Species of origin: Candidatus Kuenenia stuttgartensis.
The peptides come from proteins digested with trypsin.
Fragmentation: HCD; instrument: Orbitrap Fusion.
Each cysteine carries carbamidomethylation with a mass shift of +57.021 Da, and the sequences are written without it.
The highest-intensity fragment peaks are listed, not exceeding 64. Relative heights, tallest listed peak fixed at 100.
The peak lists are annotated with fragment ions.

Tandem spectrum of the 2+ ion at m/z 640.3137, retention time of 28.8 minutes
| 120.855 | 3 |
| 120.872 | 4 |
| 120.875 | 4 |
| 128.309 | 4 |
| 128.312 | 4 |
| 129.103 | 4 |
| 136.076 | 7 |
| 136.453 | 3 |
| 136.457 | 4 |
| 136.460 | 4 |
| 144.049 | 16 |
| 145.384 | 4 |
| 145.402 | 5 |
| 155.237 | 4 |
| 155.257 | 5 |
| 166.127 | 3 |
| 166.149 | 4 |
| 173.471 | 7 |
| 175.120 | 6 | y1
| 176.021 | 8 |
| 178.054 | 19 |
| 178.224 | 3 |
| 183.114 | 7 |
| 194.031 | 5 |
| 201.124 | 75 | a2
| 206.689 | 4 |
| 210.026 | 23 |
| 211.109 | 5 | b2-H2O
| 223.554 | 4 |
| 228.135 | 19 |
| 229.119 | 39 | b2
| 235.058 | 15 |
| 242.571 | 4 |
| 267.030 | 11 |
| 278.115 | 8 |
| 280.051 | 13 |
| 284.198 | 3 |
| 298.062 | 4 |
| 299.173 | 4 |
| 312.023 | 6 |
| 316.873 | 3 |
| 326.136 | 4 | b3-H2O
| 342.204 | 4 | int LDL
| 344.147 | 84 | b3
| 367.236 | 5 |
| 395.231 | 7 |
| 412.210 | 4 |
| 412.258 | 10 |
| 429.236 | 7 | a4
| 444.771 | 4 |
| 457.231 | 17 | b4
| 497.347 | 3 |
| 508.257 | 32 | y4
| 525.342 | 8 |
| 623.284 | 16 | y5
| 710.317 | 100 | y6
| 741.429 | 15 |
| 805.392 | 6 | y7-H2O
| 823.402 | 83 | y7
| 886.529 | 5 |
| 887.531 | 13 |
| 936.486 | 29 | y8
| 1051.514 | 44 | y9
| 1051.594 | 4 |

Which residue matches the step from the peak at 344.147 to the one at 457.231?
The match is leucine or isoleucine (L/I): gap 113.084, residue mass 113.084.

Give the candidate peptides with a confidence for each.
DLDLLSDTMTR
Chance of being right: 0.99

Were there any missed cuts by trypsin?
No.